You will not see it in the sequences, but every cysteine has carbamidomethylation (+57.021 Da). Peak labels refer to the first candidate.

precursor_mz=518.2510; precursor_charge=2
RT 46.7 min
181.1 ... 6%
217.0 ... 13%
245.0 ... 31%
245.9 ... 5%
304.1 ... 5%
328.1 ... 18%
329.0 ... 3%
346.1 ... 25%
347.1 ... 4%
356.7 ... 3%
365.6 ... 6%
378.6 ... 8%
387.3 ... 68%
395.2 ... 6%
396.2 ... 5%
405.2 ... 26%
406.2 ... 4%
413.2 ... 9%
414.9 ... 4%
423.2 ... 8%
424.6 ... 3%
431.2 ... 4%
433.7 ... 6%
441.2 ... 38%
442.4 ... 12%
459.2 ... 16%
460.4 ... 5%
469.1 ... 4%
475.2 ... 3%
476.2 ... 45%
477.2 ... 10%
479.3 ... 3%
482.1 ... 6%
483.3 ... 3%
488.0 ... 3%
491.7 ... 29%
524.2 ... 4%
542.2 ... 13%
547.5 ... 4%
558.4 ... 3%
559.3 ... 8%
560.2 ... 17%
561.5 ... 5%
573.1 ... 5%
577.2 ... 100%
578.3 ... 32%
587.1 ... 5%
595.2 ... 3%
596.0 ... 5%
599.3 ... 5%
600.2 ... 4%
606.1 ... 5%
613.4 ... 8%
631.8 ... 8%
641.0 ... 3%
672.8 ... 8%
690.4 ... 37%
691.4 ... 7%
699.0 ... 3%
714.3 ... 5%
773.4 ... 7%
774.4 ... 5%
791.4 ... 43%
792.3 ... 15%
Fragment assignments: y2+ at 304.1 | y3+ at 405.2 | y4+ at 476.2 | y5+ at 577.2 | y6+ at 690.4 | y7+ at 791.4 | b2+ at 245.0 | b3+ at 346.1 | b4+ at 459.2 | b5+ at 560.2 | y5-H2O+ at 559.3 | y7-H2O+ at 773.4 | b3-H2O+ at 328.1 | b4-H2O+ at 441.2 | b5-H2O+ at 542.2 | b7-H2O+ at 714.3 | a2+ at 217.0 | y3+ M+1 at 406.2 | y4+ M+1 at 477.2 | y5+ M+1 at 578.3 | y6+ M+1 at 691.4 | y7+ M+1 at 792.3
Top hit: DETLTATER, probability 99%
Chemical formula: C41H70N12O19 | Precursor mass error: -0.6 ppm | Matched intensity: 63% | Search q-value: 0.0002 | Neutral mass: 1034.487 Da | Residues the ladder does not order: D1-E2, E8-R9

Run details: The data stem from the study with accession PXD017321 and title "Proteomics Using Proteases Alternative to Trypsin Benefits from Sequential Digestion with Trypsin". The material is from Schizosaccharomyces pombe OY26. The sample: strain: oy26; material: whole cell lysate; extract: in-gel digest with AspN. Digested with Asp-N. Instrument = LTQ Orbitrap Elite; fragmentation = CID. Expect fragment mass errors of up to 0.5 m/z.